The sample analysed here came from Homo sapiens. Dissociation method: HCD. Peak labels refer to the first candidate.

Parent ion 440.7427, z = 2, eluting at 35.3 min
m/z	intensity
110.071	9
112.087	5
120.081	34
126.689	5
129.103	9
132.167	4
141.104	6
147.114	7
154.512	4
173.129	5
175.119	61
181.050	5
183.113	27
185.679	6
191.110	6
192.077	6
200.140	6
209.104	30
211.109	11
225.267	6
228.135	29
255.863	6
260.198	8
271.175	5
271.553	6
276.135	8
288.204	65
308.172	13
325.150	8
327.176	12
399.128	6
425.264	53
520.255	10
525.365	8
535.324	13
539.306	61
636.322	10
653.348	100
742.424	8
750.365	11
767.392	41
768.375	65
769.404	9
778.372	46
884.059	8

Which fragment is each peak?
110.071 is imm(H) | 112.087 is imm(R-NH3) | 175.119 is y1+ | 200.140 is a2+ | 211.109 is b2-NH3+ | 228.135 is b2+ | 271.175 is y2-NH3+ | 288.204 is y2+ | 325.150 is b3-NH3+ | 327.176 is y5++ | 425.264 is y3+ | 539.306 is y4+ | 636.322 is y5-NH3+ | 653.348 is y5+ | 750.365 is y6-NH3+ | 767.392 is y6+

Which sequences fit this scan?
LNNNHLR
Estimated probability: 0.98

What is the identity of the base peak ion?
The ion y5+ gives the peak at m/z 653.348; it corresponds to the last 5 residues (NNHLR), charge 1+.

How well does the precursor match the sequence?
The calculated m/z is 440.7410, so the error is +3.8 ppm.

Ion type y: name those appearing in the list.
y1, y2, y3, y4, y5 and y6.